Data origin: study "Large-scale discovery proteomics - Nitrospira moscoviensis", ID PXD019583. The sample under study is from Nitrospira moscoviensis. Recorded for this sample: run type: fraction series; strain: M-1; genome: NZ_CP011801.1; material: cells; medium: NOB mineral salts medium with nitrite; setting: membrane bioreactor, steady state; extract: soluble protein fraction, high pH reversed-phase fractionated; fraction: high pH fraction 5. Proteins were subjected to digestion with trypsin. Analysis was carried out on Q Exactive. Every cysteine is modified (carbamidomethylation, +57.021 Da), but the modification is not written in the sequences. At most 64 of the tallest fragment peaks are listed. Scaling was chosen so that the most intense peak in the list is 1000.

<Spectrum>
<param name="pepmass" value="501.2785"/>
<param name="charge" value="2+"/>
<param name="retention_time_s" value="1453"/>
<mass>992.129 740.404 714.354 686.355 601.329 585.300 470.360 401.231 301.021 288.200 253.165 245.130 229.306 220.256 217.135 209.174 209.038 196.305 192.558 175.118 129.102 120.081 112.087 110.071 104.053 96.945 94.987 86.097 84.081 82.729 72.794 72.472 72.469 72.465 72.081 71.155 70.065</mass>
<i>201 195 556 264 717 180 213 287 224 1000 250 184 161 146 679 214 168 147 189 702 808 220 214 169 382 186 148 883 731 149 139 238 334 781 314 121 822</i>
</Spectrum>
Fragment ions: {"175.118": "y1", "288.200": "y2", "601.329": "y5", "245.130": "b2", "401.231": "b3", "714.354": "b6", "740.404": "y6-NH3", "217.135": "a2", "70.065": "immonium P", "86.097": "immonium L/I", "104.053": "immonium M", "112.087": "immonium R-NH3"}
Suggested sequence: MLRPSELR (0.95)
Formula: C42H76N14O12S
Calculated monoisotopic mass: 1000.5488 Da
Precursor mass error: -6.3 ppm
Intensity explained: 50%
Cleavages seen: 4 of 7
Source protein: Putative helicase (NITMOv2_3787, A0A0K2GGT4)